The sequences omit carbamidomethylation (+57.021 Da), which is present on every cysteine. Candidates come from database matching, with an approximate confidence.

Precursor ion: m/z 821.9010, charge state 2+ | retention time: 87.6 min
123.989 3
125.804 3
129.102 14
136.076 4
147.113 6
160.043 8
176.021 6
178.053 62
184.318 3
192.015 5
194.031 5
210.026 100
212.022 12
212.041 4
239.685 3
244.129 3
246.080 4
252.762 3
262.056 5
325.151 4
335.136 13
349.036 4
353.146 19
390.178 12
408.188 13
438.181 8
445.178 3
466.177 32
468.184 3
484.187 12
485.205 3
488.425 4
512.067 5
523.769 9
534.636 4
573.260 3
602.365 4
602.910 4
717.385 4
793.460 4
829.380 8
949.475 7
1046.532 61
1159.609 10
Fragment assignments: 147.113 [y1 +K], 602.365 [y6], 717.385 [y7 +D], 949.475 [y9 +TM], 1046.532 [y10 +P], 523.769 [y10^2], 1159.609 [y11 +L], 353.146 [b4], 484.187 [b5 +M], 129.102 [y1-H2O], 335.136 [b4-H2O], 466.177 [b5-H2O], 325.151 [a4], 445.178 [internal PTMD]
Suggested sequence: (pyro)-QGPSMLPTMDKGQAAK 0.90
PTMs: cyclisation to pyroglutamate on the N-terminus | Molecular formula: C69H115N19O23S2 | Precursor error: +1.2 ppm | Explained intensity: 39% | Order not shown by the fragments: Q1-S4, T8-M9, K11-A15

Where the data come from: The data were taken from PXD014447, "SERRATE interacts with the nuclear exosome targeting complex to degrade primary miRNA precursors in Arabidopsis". The specimen is from Arabidopsis thaliana. The enzyme used for digestion was trypsin. Measured on Q Exactive.